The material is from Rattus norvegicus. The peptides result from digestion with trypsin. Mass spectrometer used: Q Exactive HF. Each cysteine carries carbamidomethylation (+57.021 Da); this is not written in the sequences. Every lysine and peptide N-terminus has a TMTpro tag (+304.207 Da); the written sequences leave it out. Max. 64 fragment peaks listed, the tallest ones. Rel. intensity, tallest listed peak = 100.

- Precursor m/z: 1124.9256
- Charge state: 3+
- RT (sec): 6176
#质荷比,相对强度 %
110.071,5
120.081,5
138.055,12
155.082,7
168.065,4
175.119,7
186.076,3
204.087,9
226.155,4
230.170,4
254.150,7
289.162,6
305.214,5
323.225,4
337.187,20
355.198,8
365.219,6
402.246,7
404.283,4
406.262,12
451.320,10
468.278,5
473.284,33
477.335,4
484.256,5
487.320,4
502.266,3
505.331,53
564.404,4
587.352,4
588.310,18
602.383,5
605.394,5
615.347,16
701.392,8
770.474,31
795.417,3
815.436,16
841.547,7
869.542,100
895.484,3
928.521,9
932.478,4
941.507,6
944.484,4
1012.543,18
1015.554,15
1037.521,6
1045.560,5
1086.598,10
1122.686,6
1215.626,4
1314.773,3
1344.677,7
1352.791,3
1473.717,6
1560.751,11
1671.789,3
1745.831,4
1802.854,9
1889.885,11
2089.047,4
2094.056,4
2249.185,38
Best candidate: TVPPAVPGVTFLSGGQSEEEASLNLN(deam)AINR, firm
Mods: deamidation on N26
Calculated mass: 3371.7534 Da
Precursor mass error: +0.5 ppm
Bonds covered: 23 of 29
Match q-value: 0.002
Source protein: Fructose-bisphosphate aldolase C (Aldoc, P09117)
Location: 260-289
Order not fixed by the main ion series: P4-A5, P7-V9, T10-L12, G15-Q16
Peak labels:
869.542	b6
505.331	b2
473.284	y4
770.474	b5
588.310	y5
815.436	y7
615.347	int. PGVTFL
1015.554	y9
406.262	b1
1560.751	y14
1889.885	y18
1086.598	y10
1802.854	y17
928.521	y8
701.392	y6
355.198	int. PGVT
175.119	y1
1344.677	y12
254.150	int. VPG
155.082	int. PG
402.246	y3
841.547	a6
1473.717	y13
1122.686	b9
289.162	y2
365.219	int. VPPA
120.081	Imm-F
602.383	b3
305.214	intact tag
487.320	b2-H2O
1745.831	y16
1215.626	y11
477.335	a2
1352.791	b11-H2O
1671.789	y15-NH3
502.266	int. PGVTF